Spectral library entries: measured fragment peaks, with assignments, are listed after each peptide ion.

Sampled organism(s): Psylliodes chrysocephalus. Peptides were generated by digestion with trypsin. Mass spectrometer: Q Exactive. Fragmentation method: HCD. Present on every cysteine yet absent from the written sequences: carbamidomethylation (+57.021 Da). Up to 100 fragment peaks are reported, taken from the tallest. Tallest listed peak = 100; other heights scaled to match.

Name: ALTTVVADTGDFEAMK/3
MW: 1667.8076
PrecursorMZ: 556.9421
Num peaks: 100
120.081 18 immonium F
129.103 9 y1-H2O
130.086 9 y1-NH3
136.076 21
141.065 3
143.118 4
147.112 16 y1
157.133 100 a2
159.076 4
171.113 8
171.149 9
173.128 10
175.119 70
185.092 16
185.128 47 b2
187.071 4
189.087 8
199.071 3
199.143 7
200.139 8
201.123 11
203.103 11
228.133 3
231.094 4
249.160 11
254.149 3
263.139 53
266.149 9
278.152 12 y2
284.160 32 int. TTV-H2O
286.140 3 int. VAD
286.174 4 b3
290.147 3
302.169 13 int. TTV
348.152 4 int. FEA
349.190 21 y3
350.146 4
351.201 4
362.662 3
369.216 15 b4-H2O
389.213 7
389.651 3
398.656 23
419.759 12
450.267 4
455.715 7
468.281 16 b5-H2O
478.230 11 y4
486.292 7 b5
495.224 17
498.211 4 y9-H2O^2
504.228 4
505.225 8
513.230 14
518.255 11
518.902 9
519.225 20
544.917 3
550.595 13
551.591 3
561.764 3
567.343 7 b6-H2O
568.356 3
577.748 3
618.277 4
625.303 23 y5
627.285 13
631.343 17
669.333 10
682.801 3
691.807 4
711.815 3
720.321 7
733.330 17
733.828 19
740.327 10 y6
742.335 43
746.830 10
755.838 19
759.389 3
768.841 13
777.850 33
779.340 4 y7-H2O
797.350 32 y7
822.411 3
832.393 11
838.513 16
850.401 8
872.481 10 b9
886.529 3
898.398 15 y8
899.383 7
995.408 4 y9-H2O
1013.420 11 y9
1066.441 11 y10-H2O
1084.453 10 y10
1165.524 3 y11-H2O
1183.512 4 y11
1309.545 3
1562.426 3
P(correct): 99%

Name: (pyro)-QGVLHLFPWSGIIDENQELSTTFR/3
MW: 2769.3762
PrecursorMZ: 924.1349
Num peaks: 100
201.124 2 int. LS
215.103 4
217.082 2 int. DE-CO
226.083 4
229.119 8 int. ID
243.109 6 int. NQ
245.077 7 int. DE
256.145 6 int. PW-CO
258.108 4 int. QE
258.145 3 int. SGI
284.139 10 int. PW
322.187 11 y2
353.161 3
355.124 3
358.163 4 int. IDE
359.120 4 int. DEN
372.151 5 int. ENQ
399.221 2 int. GIID
410.182 6
423.235 16 y3
428.193 4 int. PWSG
453.163 6
470.153 2
472.207 2 int. IDEN
482.251 3 y8-H2O^2
487.179 3 int. DENQ
490.277 6 a5
507.260 2 y4-NH3
513.283 6
517.285 3
518.273 29 b5
524.284 23 y4
531.277 5 b9^2
541.278 4 int. PWSGI
566.241 3
575.295 2
594.304 15 b11-H2O^2
603.371 4
611.315 57 y5
616.221 5
631.356 39 b6
654.364 4 int. PWSGII
659.849 2 b12^2
665.317 3
712.287 2
718.344 2 y12-NH3^2
724.399 44 y6
729.301 3
750.432 10 a7
769.395 6
770.385 4
778.425 100 b7
835.435 4 y7-H2O
853.442 43 y7
867.044 5
875.480 6 b8
898.433 2
918.793 2
959.475 6 b17^2
963.487 2 y8-H2O
964.475 6 y8-NH3
981.501 20 y8
996.991 2 y17^2
1001.520 5
1012.465 2
1015.489 3 b18-NH3^2
1024.001 2 b18^2
1024.501 4 b18^2+i
1033.562 4 a9
1060.514 2
1061.554 16 b9
1078.522 6 y9-NH3
1095.543 27 y9
1130.569 7 b10-H2O
1140.545 3
1148.589 7 b10
1156.571 8
1187.600 13 b11-H2O
1205.612 52 b11
1207.594 16
1208.571 5
1224.586 19 y10
1258.619 2
1269.590 2
1290.704 7 a12
1304.585 3
1318.696 39 b12
1321.625 5
1322.588 14 y11-NH3
1339.612 49 y11
1350.588 2
1431.772 15 b13
1434.705 2
1435.673 7 y12-NH3
1452.698 24 y12
1454.684 5
1546.803 8 b14
1636.040 2
1675.841 6 b15
1789.882 3 b16
P(correct): 99%